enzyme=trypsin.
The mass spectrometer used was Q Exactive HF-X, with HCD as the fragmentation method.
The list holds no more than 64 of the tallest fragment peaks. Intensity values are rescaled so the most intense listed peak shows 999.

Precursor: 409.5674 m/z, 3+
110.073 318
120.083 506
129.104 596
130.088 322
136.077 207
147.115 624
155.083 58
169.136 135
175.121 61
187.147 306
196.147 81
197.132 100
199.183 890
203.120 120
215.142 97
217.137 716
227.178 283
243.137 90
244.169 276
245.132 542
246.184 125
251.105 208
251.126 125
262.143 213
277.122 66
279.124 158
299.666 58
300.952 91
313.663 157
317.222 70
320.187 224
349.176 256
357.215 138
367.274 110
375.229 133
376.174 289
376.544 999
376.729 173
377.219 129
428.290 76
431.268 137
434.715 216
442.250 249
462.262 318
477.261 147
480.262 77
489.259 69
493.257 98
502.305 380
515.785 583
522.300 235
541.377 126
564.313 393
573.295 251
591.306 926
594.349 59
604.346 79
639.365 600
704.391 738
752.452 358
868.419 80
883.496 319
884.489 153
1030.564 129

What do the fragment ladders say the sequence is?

Since the precursor at m/z 409.5674 has charge 3+, its neutral mass is 1225.680 Da.

The y series goes from the C-terminus, and its starting value is water plus a proton (19.018):
y1 147.115: +128.097 = K
y3 317.222: +170.107 = a gap that could be A + V, or G + L/I
y4 431.268: +114.046 = N
y5 502.305: +71.037 = A
y6 639.365: +137.060 = H
y7 752.452: +113.087 = L/I
y8 883.496: +131.044 = M
y9 1030.564: +147.068 = F
From the end of the y ladder to the whole peptide (MH+): 196.12 = a gap that could be P + V

These singly charged ions give only part of the sequence: [196.12 Da]FMLHAN[170.107 Da]K. Any L could be I.

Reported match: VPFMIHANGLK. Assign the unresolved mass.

The gap of 196.12 is VP, calculated 196.121.
The gap of 170.107 is GL, calculated 170.106.
Whole peptide: calculated 1225.664 Da, measured 1225.680.

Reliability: 99%
Labelled peaks: 147.115: y_1; 317.222: y_3; 431.268: y_4; 502.305: y_5; 639.365: y_6; 320.187: y_6++; 752.452: y_7; 376.729: y_7++; 883.496: y_8; 442.250: y_8++; 1030.564: y_9; 515.785: y_9++; 564.313: y_10++; 376.544: y_10+++; 197.132: b_2; 129.104: y_1-H2O; 130.088: y_1-NH3; 169.136: a_2; 376.174: internal PFM; 489.259: internal PFMI; 110.073: H immonium; 120.083: F immonium